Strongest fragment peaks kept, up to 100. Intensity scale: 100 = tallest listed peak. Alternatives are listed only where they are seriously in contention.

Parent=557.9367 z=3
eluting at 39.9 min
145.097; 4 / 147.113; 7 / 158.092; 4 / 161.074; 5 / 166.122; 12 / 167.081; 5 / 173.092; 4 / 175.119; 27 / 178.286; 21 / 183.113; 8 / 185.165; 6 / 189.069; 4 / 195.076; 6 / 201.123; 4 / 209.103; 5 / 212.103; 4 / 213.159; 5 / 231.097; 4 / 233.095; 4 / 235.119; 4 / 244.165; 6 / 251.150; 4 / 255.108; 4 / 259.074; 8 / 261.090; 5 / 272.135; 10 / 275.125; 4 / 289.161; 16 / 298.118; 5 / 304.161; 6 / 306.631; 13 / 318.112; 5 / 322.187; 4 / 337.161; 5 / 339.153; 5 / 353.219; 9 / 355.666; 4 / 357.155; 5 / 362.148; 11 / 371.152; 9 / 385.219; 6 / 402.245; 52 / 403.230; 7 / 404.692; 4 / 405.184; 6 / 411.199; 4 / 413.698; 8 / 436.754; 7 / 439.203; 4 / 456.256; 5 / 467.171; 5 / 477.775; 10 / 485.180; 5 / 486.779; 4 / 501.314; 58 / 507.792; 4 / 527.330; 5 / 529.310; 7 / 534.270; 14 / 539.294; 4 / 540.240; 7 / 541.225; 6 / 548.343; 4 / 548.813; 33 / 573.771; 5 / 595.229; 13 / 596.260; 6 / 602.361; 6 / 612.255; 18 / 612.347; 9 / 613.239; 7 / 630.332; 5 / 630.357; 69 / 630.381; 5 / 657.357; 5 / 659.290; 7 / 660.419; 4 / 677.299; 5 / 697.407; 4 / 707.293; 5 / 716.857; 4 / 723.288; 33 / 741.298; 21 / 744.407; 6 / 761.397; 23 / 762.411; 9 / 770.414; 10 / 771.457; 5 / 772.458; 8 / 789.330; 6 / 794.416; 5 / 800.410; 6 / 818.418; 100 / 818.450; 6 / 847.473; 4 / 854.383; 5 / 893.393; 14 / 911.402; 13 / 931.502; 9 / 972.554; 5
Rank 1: EM[+15.9949]AHQQIGMEVLNR, 0.99
Modified residues: oxidation on M2
Molecular formula: C68H114N22O23S2
Precursor error: +0.8 ppm
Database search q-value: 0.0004
Protein match: Translation initiation factor IF-3 (infC, P0A709)
Order not fixed by the main ion series: E1-H4
Explained peaks: 175.119 y(1), 289.161 y(2), 402.245 y(3), 501.314 y(4), 630.357 y(5), 761.397 y(6), 818.418 y(7), 931.502 y(8), 485.180 b(4), 613.239 b(5), 741.298 b(6), 371.152 b(6)++, 854.383 b(7), 911.402 b(8), 158.092 y(1)-NH3, 272.135 y(2)-NH3, 385.219 y(3)-NH3, 612.347 y(5)-H2O, 800.410 y(7)-H2O, 259.074 b(2)-H2O, 467.171 b(4)-H2O, 595.229 b(5)-H2O, 298.118 b(5)-H2O++, 677.299 b(6)-CH4SO, 723.288 b(6)-H2O, 362.148 b(6)-H2O++, 893.393 b(8)-H2O, 161.074 internal GM-CO, 185.165 internal VL-CO, 189.069 internal GM, 209.103 internal AH, 213.159 internal VL, 233.095 internal ME-CO, 261.090 internal ME, 318.112 internal GME, 337.161 internal AHQ

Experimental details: The sample was taken from Escherichia coli. The sample: run type: fraction series; strain: K12; material: affinity pull-down eluate from cell lysate; genotype: SPA-tagged nusG; treatment: anti-FLAG pull-down, bait NusG; extract: sulfo-SDA crosslinked tryptic peptides, peptide size exclusion fraction; fraction: SEC fraction 10. Enzyme: trypsin. Instrument | Orbitrap Fusion Lumos.